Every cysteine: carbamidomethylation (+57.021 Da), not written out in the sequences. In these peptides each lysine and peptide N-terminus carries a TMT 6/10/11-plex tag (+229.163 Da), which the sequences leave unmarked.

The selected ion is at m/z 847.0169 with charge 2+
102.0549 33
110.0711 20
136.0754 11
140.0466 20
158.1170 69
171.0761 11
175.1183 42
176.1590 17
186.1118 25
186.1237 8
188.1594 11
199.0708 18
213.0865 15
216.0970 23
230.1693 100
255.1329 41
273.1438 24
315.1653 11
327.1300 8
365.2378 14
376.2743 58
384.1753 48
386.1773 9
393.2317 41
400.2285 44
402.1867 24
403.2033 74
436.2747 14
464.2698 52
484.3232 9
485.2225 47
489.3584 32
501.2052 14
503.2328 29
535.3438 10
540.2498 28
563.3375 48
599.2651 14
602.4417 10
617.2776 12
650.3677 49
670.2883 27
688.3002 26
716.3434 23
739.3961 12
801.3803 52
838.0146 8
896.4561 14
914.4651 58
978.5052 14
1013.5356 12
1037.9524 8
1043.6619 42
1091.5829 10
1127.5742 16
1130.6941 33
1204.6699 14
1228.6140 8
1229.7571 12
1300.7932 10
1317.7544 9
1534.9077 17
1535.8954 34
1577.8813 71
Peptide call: YAVSPSGSLIIK [almost certain, 99%]
Elemental formula: C73[13C]8H135N15[15N]2O21; Precursor error: -2.1 ppm; Backbone bonds with an ion: 8 of 11; Taxon: Nematostella vectensis; Observed mass: 1692.019 Da
Fragment matches: immonium Y 136.0754 | cleaved tag 230.1693 | a1 365.2378 | y1 376.2743 | b1 393.2317 | a2 436.2747 | b2 464.2698 | y2 489.3584 | a3 535.3438 | b3 563.3375 | y3 602.4417 | b4 650.3677 | precursor-H2O++ 838.0146 | b8 978.5052 | y8 1043.6619 | b9 1091.5829 | y9 1130.6941 | b10 1204.6699 | y10 1229.7571 | y11 1300.7932 | b11 1317.7544

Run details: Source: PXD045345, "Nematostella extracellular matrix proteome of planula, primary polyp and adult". Taxon: Nematostella vectensis. Conditions of this sample: material: decellularized mesoglea (extracellular matrix). Protease used: trypsin. Which instrument? Q Exactive.